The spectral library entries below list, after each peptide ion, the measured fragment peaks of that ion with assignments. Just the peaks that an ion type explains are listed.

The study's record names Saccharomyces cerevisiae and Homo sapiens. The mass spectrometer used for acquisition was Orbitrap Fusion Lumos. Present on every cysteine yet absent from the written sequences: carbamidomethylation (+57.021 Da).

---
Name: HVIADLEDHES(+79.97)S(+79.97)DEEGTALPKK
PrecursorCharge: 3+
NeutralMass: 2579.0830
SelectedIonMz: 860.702
productMz: [209.1391,226.1543,237.1339,275.2065,332.2073,350.2169,354.2472,372.2598,421.2552,536.2820,556.3792,580.2684,714.4482,778.4080,804.7761,828.0452,884.8363,893.4331,954.5258,972.5327,999.3915,1003.8536,1066.9581,1087.5530,1123.4950,1172.4817]
height: [78,40,100,6,14,18,8,74,7,9,8,11,15,7,6,75,8,20,7,14,8,13,11,7,53,15]
assignment: ["a2+","internal-PK","b2+","y2+","b3-H2O+","b3+","y3-H2O+","y3+","b4+","b5+","y5+","b10++","y7+","b7+","b13++","parent-H3PO4+++","b15-H3PO4++","b8+","y9-H2O+","y9+","b18-H3PO4++","b17-H2O++","y19-H3PO4++","y10+","y20-H3PO4++","y20++"]
Confidence: 0.99

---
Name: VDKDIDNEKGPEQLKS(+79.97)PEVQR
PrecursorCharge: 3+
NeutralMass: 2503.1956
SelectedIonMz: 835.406
productMz: [175.1189,402.2469,458.2243,571.3072,628.3419,675.3604,686.3326,697.3623,724.3494,764.0422,764.3749,779.3874,802.3870,802.7440,825.4553,829.4048,855.4396,860.9541,889.9504,909.9493,918.4717,929.4240,967.4522,975.0068,975.5110,1023.9969,1032.5199,1057.5146,1081.5109]
height: [11,9,24,11,64,14,13,25,11,31,50,15,27,100,16,12,12,23,14,14,16,10,12,15,26,15,14,10,21]
assignment: ["y1+","y3+","b4+","b5+","y5+","y12-H3PO4++","b6+","y6-H3PO4+","y12++","y19+++","y19+++ M+1","y13-H2O++","y20+++","parent-H3PO4+++","y7-H3PO4+","parent-H2O+++","b15++","y15-H3PO4++","b16-H3PO4++","y15++","y16-H3PO4++","b8+","y16++","y17-H3PO4++","y17-H3PO4++ M+1","y17++","y18-H3PO4++","b9+","y18++"]
Confidence: 0.99

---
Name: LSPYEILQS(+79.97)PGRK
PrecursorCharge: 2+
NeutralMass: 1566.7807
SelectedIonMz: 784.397
productMz: [136.0751,147.1122,173.1277,201.1225,233.1274,261.1225,280.1639,303.2137,360.2361,390.1648,457.2869,477.1957,503.2478,526.3096,572.2715,586.8228,590.2808,616.3367,624.2861,635.3494,654.3668,678.8653,684.3381,685.3557,703.3625,719.3397,727.8523,735.4051,744.3868,752.3426,767.4498,775.3894,865.4233,880.5340,978.5100,1009.5760,1089.5375,1107.5519,1172.6371,1269.6909,1367.6669]
height: [16,5,6,5,10,8,3,4,2,21,27,5,14,7,4,3,11,4,5,100,17,22,27,3,8,3,6,65,3,3,18,4,17,12,13,16,4,6,5,8,6]
assignment: ["immonium Y","y1+","a2+","b2+","internal-PY-CO","internal-PY","b3-H2O+","y2+","y3+","internal-PYE","y4+","internal-SPYE","internal-PYEI","y5-H3PO4+","b5-H2O+","y10-H3PO4++","b5+","internal-PYEIL","y5+","y11-H3PO4++","y6-H3PO4+","y12-H3PO4++","y11++","b6-H2O+","b6+","y12-NH3++","y12++","parent-H3PO4++","internal-PYEILQ","y6+","y7-H3PO4+","parent-H2O++","y7+","y8-H3PO4+","y8+","y9-H3PO4+","y9-H2O+","y9+","y10-H3PO4+","y11-H3PO4+","y11+"]
Confidence: 0.99

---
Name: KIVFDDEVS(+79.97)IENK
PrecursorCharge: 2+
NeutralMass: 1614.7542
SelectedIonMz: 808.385
productMz: [147.1127,225.1592,242.1860,244.1284,261.1557,263.1044,313.2595,323.2433,341.2547,372.1884,390.1992,488.3247,503.2814,572.3053,603.3512,670.2847,671.3715,718.3762,759.3961,800.4164,847.4205,915.4427,946.4896,1015.5069,1030.4700,1128.4487,1128.5980,1177.5375,1257.6346,1275.5121,1276.6053,1371.6814,1374.5839,1389.6898]
height: [6,3,7,2,14,2,4,5,7,7,7,3,5,5,3,3,6,3,100,7,3,8,3,6,16,3,5,29,9,5,33,3,6,10]
assignment: ["y1+","b2-NH3+","b2+","y2-NH3+","y2+","internal-FD","a3+","b3-H2O+","b3+","y3-H2O+","y3+","b4+","y4+","y5-H3PO4+","b5+","y5+","y6-H3PO4+","b6+","parent-H3PO4++","y7-H3PO4+","b7+","y8-H3PO4+","b8+","b9-H3PO4+","y9-H3PO4+","y9+","b10-H3PO4+","y10-H3PO4+","b11-H3PO4+","y10+","y11-H3PO4+","b12-H3PO4+","y11+","y12-H3PO4+"]
Confidence: 0.99

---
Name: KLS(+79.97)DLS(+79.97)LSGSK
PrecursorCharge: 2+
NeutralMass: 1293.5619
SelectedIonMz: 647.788
productMz: [129.1022,130.0862,147.1126,225.1592,234.1450,242.1863,291.1661,311.2088,378.1981,491.2816,539.3193,560.3004,598.8002,639.2759,658.2779,673.3869,788.4126,955.4128,1068.4962]
height: [27,4,7,3,3,10,7,3,6,3,3,5,100,3,3,10,6,14,5]
assignment: ["y1-H2O+","y1-NH3+","y1+","b2-NH3+","y2+","b2+","y3+","b3-H3PO4+","y4+","y5+","b5-H3PO4+","y6-H3PO4+","parent-H3PO4++","parent-NH3++","y6+","y7-H3PO4+","y8-H3PO4+","y9-H3PO4+","y10-H3PO4+"]
Confidence: 0.99

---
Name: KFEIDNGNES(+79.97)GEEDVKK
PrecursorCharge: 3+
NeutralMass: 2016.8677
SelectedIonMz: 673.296
productMz: [275.2072,276.1708,374.2757,405.2122,437.2180,489.3022,501.7396,518.2958,587.2678,615.3164,618.3452,633.3242,640.6368,644.2954,667.2944,667.6172,693.2892,701.8049,730.3369,758.3482,758.8446,786.3836,787.3618,804.3972,807.3296,822.8693,873.4285,887.3997,896.4031,901.4089,918.4288,936.8790,971.4076,1002.4733,1116.5046,1287.5762]
height: [20,6,11,12,11,12,9,16,9,30,19,24,100,8,6,10,9,5,6,7,7,5,6,34,4,19,18,5,28,11,12,4,12,21,10,5]
assignment: ["y2+","b2+","y3+","b3+","y8-H3PO4++","y4+","y9-H3PO4++","b4+","b11-H3PO4++","b5-H2O+","y5+","b5+","parent-H3PO4+++","y12-H3PO4++","parent-H2O+++","parent-NH3+++","y12++","y13-H3PO4++","b6-NH3+","y14-H3PO4++","y14-H3PO4++ M+1","b7-H2O+","b7-NH3+","b7+","y14++","y15-H3PO4++","y8-H3PO4+","b16-H3PO4++","y16-H3PO4++","b8-NH3+","b8+","y16-NH3++","y8+","y9-H3PO4+","b10-H3PO4+","y12-H3PO4+"]
Confidence: 0.99